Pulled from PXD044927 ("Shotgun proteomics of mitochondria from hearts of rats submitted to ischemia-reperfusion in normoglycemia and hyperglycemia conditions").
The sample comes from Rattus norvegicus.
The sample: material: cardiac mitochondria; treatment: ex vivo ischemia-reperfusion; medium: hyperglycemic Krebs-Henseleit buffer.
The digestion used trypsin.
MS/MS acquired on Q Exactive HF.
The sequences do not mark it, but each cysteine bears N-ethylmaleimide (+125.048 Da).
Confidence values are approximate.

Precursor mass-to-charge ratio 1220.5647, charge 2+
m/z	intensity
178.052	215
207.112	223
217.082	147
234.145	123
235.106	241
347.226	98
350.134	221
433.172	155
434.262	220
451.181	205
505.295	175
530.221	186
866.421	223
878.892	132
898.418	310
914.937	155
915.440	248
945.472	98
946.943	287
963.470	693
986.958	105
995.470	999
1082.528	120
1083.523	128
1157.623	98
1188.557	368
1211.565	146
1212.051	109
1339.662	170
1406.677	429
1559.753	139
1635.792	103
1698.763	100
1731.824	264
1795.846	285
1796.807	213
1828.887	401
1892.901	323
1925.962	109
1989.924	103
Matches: {"SFDTPPPPM[Oxidation]DEKHNYYASISK": "99%"}
Mods: oxidation on M9 | Formula: C109H158N26O36S | Explained intensity: 80% | Bonds covered: 13 of 20 | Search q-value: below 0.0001 | Source protein: Phosphoglycerate mutase 2 (Pgam2, P16290) | Protein's organism: Rattus norvegicus | Measured neutral mass: 2439.115 Da
Ion assignments: [(207.11, "a2"), (217.08, "internal DT"), (234.15, "y2"), (235.11, "b2"), (347.23, "y3"), (350.13, "b3"), (433.17, "b4-H2O"), (434.26, "y4"), (451.18, "b4"), (505.30, "y5"), (530.22, "b5-H2O"), (866.42, "y15-CH4SO++"), (898.42, "y15++"), (945.47, "y8"), (946.94, "y16++"), (963.47, "y17-CH4SO++"), (986.96, "y17-NH3++"), (995.47, "y17++"), (1082.53, "y9"), (1083.52, "y9 isotope"), (1188.56, "precursor-CH4SO++"), (1211.57, "precursor-H2O++"), (1212.05, "precursor-NH3++"), (1339.66, "y11"), (1698.76, "y14"), (1731.82, "y15-CH4SO"), (1795.85, "y15"), (1828.89, "y16-CH4SO"), (1892.90, "y16"), (1989.92, "y17")]